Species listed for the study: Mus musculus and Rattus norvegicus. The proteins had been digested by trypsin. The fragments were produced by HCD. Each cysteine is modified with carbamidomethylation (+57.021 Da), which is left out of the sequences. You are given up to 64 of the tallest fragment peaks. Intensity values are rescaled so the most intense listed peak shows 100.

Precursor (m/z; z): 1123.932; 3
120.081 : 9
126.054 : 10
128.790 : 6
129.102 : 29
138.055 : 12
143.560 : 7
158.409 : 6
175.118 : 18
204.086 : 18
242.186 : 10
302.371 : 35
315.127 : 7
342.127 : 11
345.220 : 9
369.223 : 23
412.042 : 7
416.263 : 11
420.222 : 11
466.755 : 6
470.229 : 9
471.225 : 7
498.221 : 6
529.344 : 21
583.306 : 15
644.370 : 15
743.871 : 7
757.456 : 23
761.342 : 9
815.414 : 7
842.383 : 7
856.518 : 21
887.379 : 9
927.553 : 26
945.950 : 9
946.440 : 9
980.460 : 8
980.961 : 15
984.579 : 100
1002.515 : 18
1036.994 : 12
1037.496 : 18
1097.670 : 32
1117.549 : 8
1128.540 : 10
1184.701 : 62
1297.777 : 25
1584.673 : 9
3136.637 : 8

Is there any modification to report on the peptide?
The answer is no.

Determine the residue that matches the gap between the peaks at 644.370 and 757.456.
Delta = 113.086; match: leucine or isoleucine (L/I) (residue mass 113.084).

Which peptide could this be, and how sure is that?
LKPDEPPPQPCADSLQDALLSLGAVIDIAGLR, probability 0.99

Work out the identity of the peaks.
175.118 → y1
242.186 → b2
315.127 → internal-QDA
342.127 → internal-PDE
345.220 → y3
416.263 → y4
420.222 → internal-PPPQ
470.229 → internal-KPDE
529.344 → y5
583.306 → b5
644.370 → y6
757.456 → y7
856.518 → y8
927.553 → y9
980.460 → b18²⁺
980.961 → b18²⁺ iso1
984.579 → y10
1002.515 → b9
1036.994 → b19²⁺
1037.496 → b19²⁺ iso1
1097.670 → y11
1128.540 → b21-NH3²⁺
1184.701 → y12
1297.777 → y13

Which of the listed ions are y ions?
y1, y3, y4, y5, y6, y7, y8, y9, y10, y11, y12 and y13.

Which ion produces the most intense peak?
The peak at m/z 984.579 is y10: the last 10 residues (GAVIDIAGLR), charge 1+.

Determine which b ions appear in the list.
b2, b5, b9, b18 and b19.